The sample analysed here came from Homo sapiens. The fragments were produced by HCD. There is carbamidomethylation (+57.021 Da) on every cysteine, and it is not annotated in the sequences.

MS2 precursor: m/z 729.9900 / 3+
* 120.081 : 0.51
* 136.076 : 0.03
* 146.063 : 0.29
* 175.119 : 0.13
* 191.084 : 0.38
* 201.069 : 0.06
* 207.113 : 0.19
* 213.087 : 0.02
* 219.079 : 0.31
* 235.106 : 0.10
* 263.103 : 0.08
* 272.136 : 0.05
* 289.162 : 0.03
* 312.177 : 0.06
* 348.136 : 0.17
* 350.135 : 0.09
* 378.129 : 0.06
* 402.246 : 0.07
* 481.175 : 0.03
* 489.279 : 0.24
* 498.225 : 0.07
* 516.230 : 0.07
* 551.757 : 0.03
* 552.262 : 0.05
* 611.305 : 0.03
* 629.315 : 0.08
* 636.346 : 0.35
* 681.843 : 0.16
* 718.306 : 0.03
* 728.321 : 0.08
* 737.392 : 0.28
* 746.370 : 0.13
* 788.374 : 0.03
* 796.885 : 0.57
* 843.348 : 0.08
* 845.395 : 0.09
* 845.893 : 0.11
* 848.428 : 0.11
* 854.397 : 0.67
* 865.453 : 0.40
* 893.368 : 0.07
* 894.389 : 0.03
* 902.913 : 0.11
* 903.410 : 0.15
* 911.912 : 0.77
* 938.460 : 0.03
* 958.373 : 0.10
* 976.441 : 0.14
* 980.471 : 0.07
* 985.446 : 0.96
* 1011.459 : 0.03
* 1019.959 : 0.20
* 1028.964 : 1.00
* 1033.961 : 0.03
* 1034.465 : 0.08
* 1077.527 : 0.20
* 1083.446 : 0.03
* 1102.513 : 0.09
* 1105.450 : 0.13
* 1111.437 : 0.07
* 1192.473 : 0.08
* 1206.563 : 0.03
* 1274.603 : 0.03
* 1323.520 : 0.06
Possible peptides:
1. MSFDDTEREPDQTFSLNR [very strong]
Monoisotopic mass: 2186.9539 Da
Precursor mass error: -2.6 ppm
Bonds covered: 17 of 17
Source protein: PITH domain-containing protein 1 (PITHD1, Q9GZP4)
Protein positions: 114-131
Species: Homo sapiens
Observed mass: 2186.948 Da
Order taken from the database: none
Peak identities:
* 175.12 = y1
* 289.16 = y2
* 402.25 = y3
* 489.28 = y4
* 636.35 = y5
* 737.39 = y6
* 865.45 = y7
* 980.47 = y8
* 1077.53 = y9
* 1206.56 = y10
* 681.84 = y11 2+
* 746.37 = y12 2+
* 796.89 = y13 2+
* 854.40 = y14 2+
* 911.91 = y15 2+
* 985.45 = y16 2+
* 1028.96 = y17 2+
* 219.08 = b2
* 481.18 = b4
* 1111.44 = b9
* 1323.52 = b11
* 272.14 = y2-NH3
* 848.43 = y7-NH3
* 788.37 = y13-NH3 2+
* 845.40 = y14-H2O 2+
* 845.89 = y14-NH3 2+
* 902.91 = y15-H2O 2+
* 903.41 = y15-NH3 2+
* 976.44 = y16-H2O 2+
* 1019.96 = y17-H2O 2+
* 201.07 = b2-H2O
* 348.14 = b3-H2O
* 191.08 = a2
* 1083.45 = a9
* 207.11 = int(SF-CO)
* 213.09 = int(PD)
* 235.11 = int(SF)
* 263.10 = int(FD)
* 350.14 = int(SFD)
* 378.13 = int(FDD)
* 120.08 = imm. F